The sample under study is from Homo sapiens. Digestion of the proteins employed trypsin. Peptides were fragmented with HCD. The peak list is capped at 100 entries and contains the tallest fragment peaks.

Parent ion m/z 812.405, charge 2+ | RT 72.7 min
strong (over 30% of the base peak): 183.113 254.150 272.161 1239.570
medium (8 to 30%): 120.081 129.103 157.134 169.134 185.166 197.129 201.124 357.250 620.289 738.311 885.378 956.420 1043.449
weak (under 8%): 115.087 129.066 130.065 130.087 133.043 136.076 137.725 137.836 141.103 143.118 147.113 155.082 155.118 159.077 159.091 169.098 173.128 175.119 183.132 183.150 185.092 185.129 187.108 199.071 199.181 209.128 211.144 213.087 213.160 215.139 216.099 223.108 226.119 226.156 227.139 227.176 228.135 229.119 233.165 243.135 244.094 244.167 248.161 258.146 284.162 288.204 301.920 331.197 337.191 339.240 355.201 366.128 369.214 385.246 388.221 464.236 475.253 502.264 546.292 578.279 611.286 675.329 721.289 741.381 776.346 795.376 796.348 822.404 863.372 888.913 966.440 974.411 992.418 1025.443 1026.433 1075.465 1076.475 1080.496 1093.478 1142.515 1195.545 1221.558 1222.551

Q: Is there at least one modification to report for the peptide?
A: Yes. Modification entry: carbamidomethylation on C10.

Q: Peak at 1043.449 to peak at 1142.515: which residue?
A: Observed 99.066, residue mass 99.068, matched to valine (V).

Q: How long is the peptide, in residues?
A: 15 residues long.

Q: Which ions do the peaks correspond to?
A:
147.113 → y1+
248.161 → y2+
464.236 → y4+
578.279 → y5+
738.311 → y6+
885.378 → y7+
956.420 → y8+
1043.449 → y9+
1142.515 → y10+
1239.570 → y11+
620.289 → y11++
201.124 → b2+
272.161 → b3+
385.246 → b4+
129.103 → y1-H2O+
130.087 → y1-NH3+
721.289 → y6-NH3+
1025.443 → y9-H2O+
1221.558 → y11-H2O+
1222.551 → y11-NH3+
611.286 → y11-H2O++
183.113 → b2-H2O+
254.150 → b3-H2O+
173.128 → a2+
244.167 → a3+
357.250 → a4+
157.134 → AI-CO internal
159.077 → SA internal
169.098 → VS-H2O internal
169.134 → PV-CO internal
183.150 → IP-CO internal
185.129 → AI internal
187.108 → VS internal
197.129 → PV internal
211.144 → IP internal
258.146 → VSA internal
284.162 → PVS internal
355.201 → PVSA internal
369.214 → SAIP internal
502.264 → PVSAF internal
120.081 → F immonium
133.043 → C(cam) immonium

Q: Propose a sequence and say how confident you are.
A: LSAIPVSAFC[+57.0215]NSETK
Assignment confidence: high, 99%

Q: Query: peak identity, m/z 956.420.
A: mz=956.420; ion=y8+; description=the last 8 residues (AFCNSETK), charge 1+